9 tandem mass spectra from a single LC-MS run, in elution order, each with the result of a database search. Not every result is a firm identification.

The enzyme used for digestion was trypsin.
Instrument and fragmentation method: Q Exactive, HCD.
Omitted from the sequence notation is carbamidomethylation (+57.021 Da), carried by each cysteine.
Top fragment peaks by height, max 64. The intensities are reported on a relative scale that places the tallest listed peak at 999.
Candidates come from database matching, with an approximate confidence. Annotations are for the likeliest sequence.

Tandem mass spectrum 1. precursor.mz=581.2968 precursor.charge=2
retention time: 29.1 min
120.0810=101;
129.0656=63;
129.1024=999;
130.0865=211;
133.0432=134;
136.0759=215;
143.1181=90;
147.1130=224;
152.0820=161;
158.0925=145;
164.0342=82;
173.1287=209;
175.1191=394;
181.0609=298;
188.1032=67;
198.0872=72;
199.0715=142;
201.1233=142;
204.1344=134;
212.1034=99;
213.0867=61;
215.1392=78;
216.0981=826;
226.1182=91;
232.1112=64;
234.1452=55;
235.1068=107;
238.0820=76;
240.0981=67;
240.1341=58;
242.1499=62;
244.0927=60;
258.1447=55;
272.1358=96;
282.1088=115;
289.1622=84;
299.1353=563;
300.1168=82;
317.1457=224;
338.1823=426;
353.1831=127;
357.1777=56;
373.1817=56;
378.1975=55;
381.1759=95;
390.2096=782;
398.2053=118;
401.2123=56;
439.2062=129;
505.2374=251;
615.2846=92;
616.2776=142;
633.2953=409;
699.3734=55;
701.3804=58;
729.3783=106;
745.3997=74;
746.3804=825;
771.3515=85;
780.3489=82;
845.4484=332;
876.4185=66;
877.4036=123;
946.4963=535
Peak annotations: y1+ 175.1191; y3+ 289.1622; y4+ 390.2096; y5+ 505.2374; y6+ 633.2953; y7+ 746.3804; y8+ 845.4484; y9+ 946.4963; b2+ 216.0981; b3+ 317.1457; y1-NH3+ 158.0925; y3-NH3+ 272.1358; y4-NH3+ 373.1817; y6-H2O+ 615.2846; b2-H2O+ 198.0872; b2-NH3+ 199.0715; b3-H2O+ 299.1353; b3-NH3+ 300.1168; b4-H2O+ 398.2053; a2+ 188.1032; internal-TV-CO 173.1287; internal-TV 201.1233; internal-LQ 242.1499; internal-QN[+0.9840] 244.0927; internal-LQN[+0.9840] 357.1777
Suggested sequence: SQTVLQN[+0.9840]TGGR
Conf.: 0.99
Cleavages seen: 8 of 10
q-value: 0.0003
Order not fixed by the main ion series: S1-Q2

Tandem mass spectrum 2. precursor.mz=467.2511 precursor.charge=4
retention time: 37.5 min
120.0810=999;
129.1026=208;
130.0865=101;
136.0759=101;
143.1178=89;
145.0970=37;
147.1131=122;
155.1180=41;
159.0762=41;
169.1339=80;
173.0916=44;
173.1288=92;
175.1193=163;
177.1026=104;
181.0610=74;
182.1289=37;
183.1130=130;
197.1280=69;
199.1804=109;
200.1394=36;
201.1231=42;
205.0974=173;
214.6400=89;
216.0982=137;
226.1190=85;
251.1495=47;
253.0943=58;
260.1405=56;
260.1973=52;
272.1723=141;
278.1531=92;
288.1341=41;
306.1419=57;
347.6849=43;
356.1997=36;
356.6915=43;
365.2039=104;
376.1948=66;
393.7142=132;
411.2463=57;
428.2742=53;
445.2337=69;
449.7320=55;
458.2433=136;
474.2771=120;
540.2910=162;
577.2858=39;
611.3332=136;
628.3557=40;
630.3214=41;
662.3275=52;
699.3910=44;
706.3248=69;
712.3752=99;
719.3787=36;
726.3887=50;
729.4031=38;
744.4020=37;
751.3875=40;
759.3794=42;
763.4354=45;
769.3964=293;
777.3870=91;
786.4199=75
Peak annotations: y1+ 147.1131; y2+ 278.1531; y4+ 474.2771; y6+ 699.3910; y9++ 540.2910; y13++ 719.3787; b2+ 201.1231; y1-H2O+ 129.1026; y1-NH3+ 130.0865; b2-H2O+ 183.1130; b8-H2O+ 769.3964; b15-NH3++ 786.4199; a2+ 173.1288
Suggested sequence: LSQ[+0.9840]VSGTLHDKPQPVMK
Conf.: 0.80
Also possible: LSQVSGTLHDKPQPVMK with an M+1 precursor 0.05

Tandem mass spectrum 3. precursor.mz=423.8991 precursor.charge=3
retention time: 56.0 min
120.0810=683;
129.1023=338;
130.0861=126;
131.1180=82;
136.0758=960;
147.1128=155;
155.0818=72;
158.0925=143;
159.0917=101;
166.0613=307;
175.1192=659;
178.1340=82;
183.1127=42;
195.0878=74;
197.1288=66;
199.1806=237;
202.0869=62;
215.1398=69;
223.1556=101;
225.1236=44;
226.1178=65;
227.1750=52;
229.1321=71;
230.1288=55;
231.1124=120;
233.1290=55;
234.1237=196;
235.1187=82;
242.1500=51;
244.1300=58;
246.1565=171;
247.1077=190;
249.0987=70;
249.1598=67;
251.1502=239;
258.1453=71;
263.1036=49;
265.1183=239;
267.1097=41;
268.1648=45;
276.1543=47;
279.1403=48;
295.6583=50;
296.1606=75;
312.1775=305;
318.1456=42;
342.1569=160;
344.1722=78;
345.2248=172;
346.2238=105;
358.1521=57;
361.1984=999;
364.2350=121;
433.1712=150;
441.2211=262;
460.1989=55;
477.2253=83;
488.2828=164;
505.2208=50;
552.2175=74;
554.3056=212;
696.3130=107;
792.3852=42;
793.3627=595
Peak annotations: y1+ 175.1192; y2+ 361.1984; y5+ 696.3130; y6+ 793.3627; b2+ 227.1750; y1-NH3+ 158.0925; y2-NH3+ 344.1722; a2+ 199.1806; internal-PGY 318.1456; internal-IIH 364.2350; internal-PGYN[+0.9840] 433.1712; Imm-Y 136.0758; Imm-W 159.0917
Suggested sequence: IIIHPGYN[+0.9840]WR
Conf.: 0.90
Cleavages seen: 5 of 9
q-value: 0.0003
Order not fixed by the main ion series: I3-H4, G6-N8

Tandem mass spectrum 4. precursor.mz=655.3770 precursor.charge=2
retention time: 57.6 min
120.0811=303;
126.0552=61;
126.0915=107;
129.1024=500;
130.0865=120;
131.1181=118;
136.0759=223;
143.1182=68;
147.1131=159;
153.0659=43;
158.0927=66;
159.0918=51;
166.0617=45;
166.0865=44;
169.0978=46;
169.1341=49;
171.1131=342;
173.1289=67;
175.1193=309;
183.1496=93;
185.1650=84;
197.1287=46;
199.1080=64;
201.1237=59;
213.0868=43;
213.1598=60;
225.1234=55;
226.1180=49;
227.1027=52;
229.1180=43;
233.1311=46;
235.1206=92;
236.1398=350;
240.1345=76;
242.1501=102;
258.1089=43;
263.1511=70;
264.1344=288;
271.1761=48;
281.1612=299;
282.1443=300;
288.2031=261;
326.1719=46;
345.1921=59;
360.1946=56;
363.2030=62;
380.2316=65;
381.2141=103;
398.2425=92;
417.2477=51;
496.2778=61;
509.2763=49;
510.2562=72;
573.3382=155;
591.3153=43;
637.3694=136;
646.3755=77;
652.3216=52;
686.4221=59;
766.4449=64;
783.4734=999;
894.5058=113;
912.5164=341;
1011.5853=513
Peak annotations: y1+ 175.1193; y2+ 288.2031; y3+ 417.2477; y5+ 573.3382; y6+ 686.4221; y7+ 783.4734; y8+ 912.5164; y9+ 1011.5853; b3+ 398.2425; y1-NH3+ 158.0927; y7-NH3+ 766.4449; y8-H2O+ 894.5058; b2-H2O+ 281.1612; b2-NH3+ 282.1443; b3-H2O+ 380.2316; b3-NH3+ 381.2141; b4-H2O+ 509.2763; b4-NH3+ 510.2562; a2+ 271.1761; precursor-H2O++ 646.3755; internal-LG-CO 143.1182; internal-LG 171.1131; internal-EP-CO 199.1080; internal-VE-CO 201.1237; internal-EP 227.1027; internal-VE 229.1180; internal-VEP 326.1719; internal-PLGVE 496.2778
Suggested sequence: [+42.0106]-QKVEPLGVELR
Conf.: 0.75
Also possible: QK[+42.0106]VEPLGVELR 0.05

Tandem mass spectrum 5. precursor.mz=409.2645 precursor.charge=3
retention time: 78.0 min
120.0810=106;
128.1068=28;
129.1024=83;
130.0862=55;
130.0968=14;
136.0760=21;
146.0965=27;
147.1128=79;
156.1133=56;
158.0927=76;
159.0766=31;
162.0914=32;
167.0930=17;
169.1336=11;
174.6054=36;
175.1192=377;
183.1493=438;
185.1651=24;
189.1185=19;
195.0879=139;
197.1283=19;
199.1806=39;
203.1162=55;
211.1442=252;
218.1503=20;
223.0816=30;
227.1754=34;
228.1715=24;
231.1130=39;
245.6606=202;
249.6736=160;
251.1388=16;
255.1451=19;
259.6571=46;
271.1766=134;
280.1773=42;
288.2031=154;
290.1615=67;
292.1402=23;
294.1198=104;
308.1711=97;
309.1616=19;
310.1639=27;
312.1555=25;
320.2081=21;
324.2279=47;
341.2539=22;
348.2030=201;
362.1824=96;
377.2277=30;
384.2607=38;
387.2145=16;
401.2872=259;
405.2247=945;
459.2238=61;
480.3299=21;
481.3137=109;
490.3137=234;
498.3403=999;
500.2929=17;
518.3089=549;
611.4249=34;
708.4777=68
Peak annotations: y1+ 175.1192; y2+ 288.2031; y3+ 401.2872; y4+ 498.3403; y4++ 249.6736; y5+ 611.4249; y6+ 708.4777; b2+ 211.1442; b3+ 348.2030; b3++ 174.6054; b4+ 405.2247; b4++ 203.1162; b5+ 518.3089; b5++ 259.6571; y1-NH3+ 158.0927; y2-NH3+ 271.1766; y3-NH3+ 384.2607; y4-H2O+ 480.3299; y4-NH3+ 481.3137; b4-H2O+ 387.2145; b5-H2O+ 500.2929; a2+ 183.1493; a3+ 320.2081; a4+ 377.2277; a5+ 490.3137; internal-HG-CO 167.0930; internal-HG 195.0879; internal-LL-CO 199.1806; internal-LL 227.1754; internal-HGL 308.1711; internal-LPL 324.2279
Suggested sequence: [+26.0157]-LAHGLPLPLLR
Conf.: 0.90
Cleavages seen: 9 of 10
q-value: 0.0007
Order not fixed by the main ion series: L1-A2

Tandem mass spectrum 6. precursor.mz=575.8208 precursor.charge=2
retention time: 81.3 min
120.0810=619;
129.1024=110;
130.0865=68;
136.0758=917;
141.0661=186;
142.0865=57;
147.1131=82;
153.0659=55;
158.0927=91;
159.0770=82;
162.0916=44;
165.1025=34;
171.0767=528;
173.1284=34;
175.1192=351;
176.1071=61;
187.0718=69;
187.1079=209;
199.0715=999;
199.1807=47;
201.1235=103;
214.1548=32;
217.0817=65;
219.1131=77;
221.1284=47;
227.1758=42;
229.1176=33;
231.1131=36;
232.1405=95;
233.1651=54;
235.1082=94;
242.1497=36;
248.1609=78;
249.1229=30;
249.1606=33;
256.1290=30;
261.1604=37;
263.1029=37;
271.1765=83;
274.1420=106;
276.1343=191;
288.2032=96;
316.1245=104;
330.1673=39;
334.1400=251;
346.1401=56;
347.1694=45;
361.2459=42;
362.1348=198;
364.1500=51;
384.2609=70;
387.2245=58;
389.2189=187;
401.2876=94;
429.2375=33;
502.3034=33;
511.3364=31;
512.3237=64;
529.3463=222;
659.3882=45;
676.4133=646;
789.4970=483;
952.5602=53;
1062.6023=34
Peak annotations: y1+ 175.1192; y2+ 288.2032; y3+ 401.2876; y4+ 529.3463; y5+ 676.4133; y6+ 789.4970; y7+ 952.5602; b2+ 199.0715; b3+ 362.1348; y1-NH3+ 158.0927; y2-NH3+ 271.1765; y3-NH3+ 384.2609; y4-H2O+ 511.3364; y4-NH3+ 512.3237; y5-NH3+ 659.3882; a2+ 171.0767; a3+ 334.1400; internal-LL-CO 199.1807; internal-QL-CO 214.1548; internal-LL 227.1758; internal-LF-CO 233.1651; internal-QL 242.1497; internal-LF 261.1604; internal-FQ 276.1343; internal-LFQ 389.2189; internal-LFQL 502.3034; Imm-F 120.0810; Imm-Y 136.0758
Suggested sequence: [+26.0157]-DGYLFQLLR
Conf.: 0.85
Cleavages seen: 7 of 8
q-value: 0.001
Order not fixed by the main ion series: D1-G2

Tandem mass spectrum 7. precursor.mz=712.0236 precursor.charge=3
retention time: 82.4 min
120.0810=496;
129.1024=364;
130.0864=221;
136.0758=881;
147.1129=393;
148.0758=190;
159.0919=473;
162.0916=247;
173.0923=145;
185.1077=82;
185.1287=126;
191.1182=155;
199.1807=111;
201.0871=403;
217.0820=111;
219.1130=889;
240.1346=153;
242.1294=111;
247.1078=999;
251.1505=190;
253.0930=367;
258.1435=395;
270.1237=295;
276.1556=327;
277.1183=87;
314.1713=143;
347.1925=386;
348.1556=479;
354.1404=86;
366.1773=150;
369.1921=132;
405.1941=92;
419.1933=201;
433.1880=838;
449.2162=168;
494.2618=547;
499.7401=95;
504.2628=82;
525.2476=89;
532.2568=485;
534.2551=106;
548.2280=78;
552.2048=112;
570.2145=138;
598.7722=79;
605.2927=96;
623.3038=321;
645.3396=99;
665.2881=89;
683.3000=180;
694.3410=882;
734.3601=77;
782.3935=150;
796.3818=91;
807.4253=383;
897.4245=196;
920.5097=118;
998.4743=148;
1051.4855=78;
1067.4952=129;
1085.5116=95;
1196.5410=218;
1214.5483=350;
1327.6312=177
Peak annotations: y1+ 147.1129; y2+ 276.1556; y3+ 347.1925; y4+ 494.2618; y5+ 623.3038; y6+ 694.3410; y7+ 807.4253; y8+ 920.5097; b2+ 247.1078; b3+ 433.1880; b4+ 532.2568; b5+ 645.3396; b6+ 782.3935; b7+ 897.4245; b7++ 449.2162; b8+ 998.4743; b8++ 499.7401; b9+ 1085.5116; b10+ 1214.5483; b11+ 1327.6312; y1-H2O+ 129.1024; y1-NH3+ 130.0864; y2-H2O+ 258.1435; y5-H2O+ 605.2927; b9-H2O+ 1067.4952; b9-H2O++ 534.2551; b10-H2O+ 1196.5410; b10-H2O++ 598.7722; a1+ 162.0916; a2+ 219.1130; a3+ 405.1941; a4+ 504.2628; internal-AE-CO 173.0923; internal-IA 185.1287; internal-AE 201.0871; internal-DT 217.0820; internal-LH 251.1505; internal-HD 253.0930; internal-EF 277.1183; internal-IAE 314.1713; internal-AEF 348.1556; internal-HDT 354.1404; internal-LHD 366.1773; internal-AEFA 419.1933; Imm-F 120.0810; Imm-Y 136.0758; Imm-W 159.0919
Suggested sequence: [+26.0157]-YGWVLHDTSELIAEFAEK
Conf.: 0.85
Cleavages seen: 16 of 17
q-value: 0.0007
Order not fixed by the main ion series: Y1-G2

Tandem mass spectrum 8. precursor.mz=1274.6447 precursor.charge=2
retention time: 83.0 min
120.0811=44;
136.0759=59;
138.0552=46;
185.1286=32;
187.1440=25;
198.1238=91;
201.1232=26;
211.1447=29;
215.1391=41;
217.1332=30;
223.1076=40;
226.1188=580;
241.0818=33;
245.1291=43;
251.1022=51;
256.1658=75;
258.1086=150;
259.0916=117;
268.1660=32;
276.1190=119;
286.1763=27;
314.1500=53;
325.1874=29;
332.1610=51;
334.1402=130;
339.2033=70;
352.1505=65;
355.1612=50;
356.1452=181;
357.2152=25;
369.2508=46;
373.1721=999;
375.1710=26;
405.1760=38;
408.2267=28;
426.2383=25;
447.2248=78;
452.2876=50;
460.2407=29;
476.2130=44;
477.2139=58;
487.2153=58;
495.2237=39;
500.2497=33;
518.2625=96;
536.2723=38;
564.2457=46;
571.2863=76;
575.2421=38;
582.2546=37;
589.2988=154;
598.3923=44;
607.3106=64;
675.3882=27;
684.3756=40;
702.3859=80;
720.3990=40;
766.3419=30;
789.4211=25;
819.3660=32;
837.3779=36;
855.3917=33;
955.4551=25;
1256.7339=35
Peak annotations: y2+ 276.1190; y3+ 373.1721; y4+ 487.2153; b2+ 251.1022; b3+ 352.1505; b5+ 536.2723; b6+ 607.3106; b7+ 720.3990; y2-H2O+ 258.1086; y2-NH3+ 259.0916; y3-H2O+ 355.1612; y3-NH3+ 356.1452; b3-H2O+ 334.1402; b4-H2O+ 447.2248; b5-H2O+ 518.2625; b6-H2O+ 589.2988; b7-H2O+ 702.3859; a2+ 223.1076; internal-IA 185.1286; internal-TI-CO 187.1440; internal-PQ-CO 198.1238; internal-LS 201.1232; internal-TI 215.1391; internal-PF-CO 217.1332; internal-PQ 226.1188; internal-PF 245.1291; internal-IAA 256.1658; internal-TIA-H2O 268.1660; internal-TIA 286.1763; internal-SPF-H2O 314.1500; internal-SPF 332.1610; internal-TIAA 357.2152; internal-IAAL 369.2508; internal-PFSY 495.2237; internal-PFSYS 582.2546; Imm-F 120.0811; Imm-Y 136.0759
Suggested sequence: SYTIAALLSPFSYSTTAVVSNPQE with an M+2 precursor
Conf.: 0.90
Cleavages seen: 8 of 23
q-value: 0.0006
Order not fixed by the main ion series: S1-Y2, I4-A5, L8-S20, Q23-E24

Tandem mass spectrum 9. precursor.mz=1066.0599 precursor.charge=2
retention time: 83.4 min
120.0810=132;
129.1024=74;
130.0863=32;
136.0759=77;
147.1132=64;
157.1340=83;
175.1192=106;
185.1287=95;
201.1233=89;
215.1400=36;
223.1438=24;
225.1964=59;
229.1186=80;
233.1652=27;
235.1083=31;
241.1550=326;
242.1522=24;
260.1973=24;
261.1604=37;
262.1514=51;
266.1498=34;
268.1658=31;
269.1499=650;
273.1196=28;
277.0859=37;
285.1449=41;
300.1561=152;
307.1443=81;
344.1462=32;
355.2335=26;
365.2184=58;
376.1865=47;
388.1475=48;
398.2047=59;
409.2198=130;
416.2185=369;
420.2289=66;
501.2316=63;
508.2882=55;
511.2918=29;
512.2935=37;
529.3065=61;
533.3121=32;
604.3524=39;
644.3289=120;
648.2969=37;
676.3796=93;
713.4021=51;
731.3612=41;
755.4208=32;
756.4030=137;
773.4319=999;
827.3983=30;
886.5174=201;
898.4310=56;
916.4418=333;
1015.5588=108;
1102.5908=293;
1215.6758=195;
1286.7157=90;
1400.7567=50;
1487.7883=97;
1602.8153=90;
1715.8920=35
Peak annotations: y1+ 175.1192; y2+ 262.1514; y3+ 409.2198; y4+ 508.2882; y6+ 676.3796; y7+ 773.4319; y8+ 886.5174; y9+ 1015.5588; y10+ 1102.5908; y11+ 1215.6758; y12+ 1286.7157; y13+ 1400.7567; y14+ 1487.7883; y15+ 1602.8153; y16+ 1715.8920; b2+ 269.1499; b3+ 416.2185; b4+ 529.3065; b5+ 644.3289; b6+ 731.3612; b8+ 916.4418; y7-H2O+ 755.4208; y7-NH3+ 756.4030; b3-H2O+ 398.2047; b4-H2O+ 511.2918; b7-H2O+ 827.3983; b8-H2O+ 898.4310; a2+ 241.1550; internal-AL-CO 157.1340; internal-AL 185.1287; internal-LS 201.1233; internal-LD 229.1186; internal-LF-CO 233.1652; internal-FS 235.1083; internal-LF 261.1604; internal-PPA 266.1498; internal-PAV 268.1658; internal-SNA 273.1196; internal-PPAV 365.2184; internal-FLD 376.1865; internal-DSNA 388.1475; Imm-F 120.0810
Suggested sequence: [+26.0157]-ELFLDSNALSELPPAVFSR
Conf.: 0.90
Cleavages seen: 16 of 18
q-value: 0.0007
Order not fixed by the main ion series: E1-L2, P14-A15